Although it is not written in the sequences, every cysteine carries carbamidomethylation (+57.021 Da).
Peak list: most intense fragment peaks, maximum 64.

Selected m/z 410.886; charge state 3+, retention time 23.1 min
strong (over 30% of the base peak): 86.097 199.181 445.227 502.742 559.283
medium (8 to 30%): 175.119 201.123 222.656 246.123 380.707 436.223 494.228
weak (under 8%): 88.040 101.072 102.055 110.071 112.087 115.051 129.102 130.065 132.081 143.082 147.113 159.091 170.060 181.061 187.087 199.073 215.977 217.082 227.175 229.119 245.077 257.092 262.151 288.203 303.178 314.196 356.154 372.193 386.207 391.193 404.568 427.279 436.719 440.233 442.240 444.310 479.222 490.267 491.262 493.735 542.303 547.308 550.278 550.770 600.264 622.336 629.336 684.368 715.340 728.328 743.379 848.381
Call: LLDENSDLRR
Conf.: 99%
Chemical formula: C50H87N17O19 | Intensity explained: 82% | Backbone bonds with an ion: 6 of 9 | Source protein: Cell wall synthesis protein Wag31 (FRAAL2205, Q0RNN2) | Protein's organism: Frankia alni | Precursor neutral mass: 1229.636 Da | Stretches of unproven order: N5-D7, L8-R9
Matched peaks: y1+ = 175.119 | y3++ = 222.656 | y6++ = 380.707 | y7++ = 445.227 | y8++ = 502.742 | y9++ = 559.283 | b2+ = 227.175 | y2-NH3+ = 314.196 | y3-NH3+ = 427.279 | y4-NH3+ = 542.303 | y5-NH3+ = 629.336 | y6-NH3+ = 743.379 | y6-NH3++ = 372.193 | y7-H2O++ = 436.223 | y7-NH3++ = 436.719 | y8-H2O++ = 493.735 | y8-NH3++ = 494.228 | y9-H2O++ = 550.278 | y9-NH3++ = 550.770 | a2+ = 199.181 | internal-LD-CO = 201.123 | internal-DE-CO = 217.082 | internal-LD = 229.119 | internal-DE = 245.077 | L/I immonium = 86.097 | D immonium = 88.040 | E immonium = 102.055 | R-NH3 immonium = 112.087

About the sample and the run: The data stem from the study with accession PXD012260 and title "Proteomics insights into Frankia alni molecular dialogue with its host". Taxon: Frankia alni ACN14a. Sample conditions: strain: ACN14a. Enzyme: trypsin. Analysis was carried out on Q Exactive.